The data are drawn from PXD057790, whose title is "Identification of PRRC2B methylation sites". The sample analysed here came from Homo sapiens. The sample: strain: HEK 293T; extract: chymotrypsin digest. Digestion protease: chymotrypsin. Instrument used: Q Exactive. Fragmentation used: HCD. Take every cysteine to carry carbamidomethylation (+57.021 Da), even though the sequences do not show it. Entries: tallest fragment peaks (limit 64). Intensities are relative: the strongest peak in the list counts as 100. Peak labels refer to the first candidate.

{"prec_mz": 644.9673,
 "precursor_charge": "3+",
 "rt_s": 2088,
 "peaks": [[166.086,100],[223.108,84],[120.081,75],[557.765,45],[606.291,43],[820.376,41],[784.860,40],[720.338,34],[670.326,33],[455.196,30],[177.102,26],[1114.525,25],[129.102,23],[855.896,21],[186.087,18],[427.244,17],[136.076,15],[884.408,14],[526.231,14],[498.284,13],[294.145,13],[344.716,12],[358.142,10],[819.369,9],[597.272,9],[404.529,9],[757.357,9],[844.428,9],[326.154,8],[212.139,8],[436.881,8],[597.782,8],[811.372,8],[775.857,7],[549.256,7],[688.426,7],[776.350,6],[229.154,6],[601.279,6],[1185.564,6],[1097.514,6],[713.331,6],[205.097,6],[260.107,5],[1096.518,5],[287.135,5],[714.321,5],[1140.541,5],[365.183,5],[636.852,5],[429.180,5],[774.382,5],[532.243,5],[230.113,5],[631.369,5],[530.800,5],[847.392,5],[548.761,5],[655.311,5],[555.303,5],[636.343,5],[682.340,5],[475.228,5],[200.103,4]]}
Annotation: {"120.081": "imm. F", "166.086": "y1", "200.103": "int AAG", "205.097": "y2-H2O", "223.108": "y2", "294.145": "y3", "326.154": "int PPM", "358.142": "int PME", "365.183": "y4", "427.244": "b4", "429.180": "int PMEA", "455.196": "int PPME", "498.284": "b5", "526.231": "int PPMEA", "548.761": "b11-H2O++", "549.256": "b11-NH3++", "555.303": "b6", "557.765": "b11++", "597.272": "int PPMEAA", "597.782": "b12-NH3++", "606.291": "b12++", "670.326": "b7", "720.338": "b14++", "757.357": "b8", "775.857": "b15-H2O++", "776.350": "b15-NH3++", "784.860": "b15++", "811.372": "b16-H2O++", "819.369": "y8", "820.376": "b16++", "855.896": "b17++", "884.408": "b18++", "1096.518": "b11-H2O", "1097.514": "b11-H2O M+1", "1114.525": "b11"}
Top hit: RGNVAGDSKNDPPMEAAGF
ID confidence: 99%
Mods: none
Matched intensity: 77%
Cleavages seen: 12 of 18
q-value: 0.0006
Measured neutral mass: 1931.880 Da
Cleavage: one end was not made by the enzyme